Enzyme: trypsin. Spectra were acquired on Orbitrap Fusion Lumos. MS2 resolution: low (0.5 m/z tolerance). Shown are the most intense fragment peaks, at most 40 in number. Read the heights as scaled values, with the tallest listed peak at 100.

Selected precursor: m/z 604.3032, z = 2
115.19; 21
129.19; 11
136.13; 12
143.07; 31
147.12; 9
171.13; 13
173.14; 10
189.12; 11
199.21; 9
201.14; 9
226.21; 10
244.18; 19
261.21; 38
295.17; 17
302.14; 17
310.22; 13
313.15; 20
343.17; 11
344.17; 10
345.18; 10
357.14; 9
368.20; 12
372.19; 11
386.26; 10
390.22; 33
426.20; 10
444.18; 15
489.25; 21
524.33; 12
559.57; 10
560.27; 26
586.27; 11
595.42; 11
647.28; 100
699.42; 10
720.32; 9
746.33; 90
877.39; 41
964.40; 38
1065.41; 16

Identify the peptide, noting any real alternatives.
- AATSMVSAVEGGK [99%]

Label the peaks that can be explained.
147.12: y1
261.21: y3
390.22: y4
489.25: y5
560.27: y6
647.28: y7
746.33: y8
877.39: y9
964.40: y10
1065.41: y11
143.07: b2
244.18: b3
372.19: y4-H2O
226.21: b3-H2O
313.15: b4-H2O
444.18: b5-H2O
115.19: a2
595.42: prec-H2O++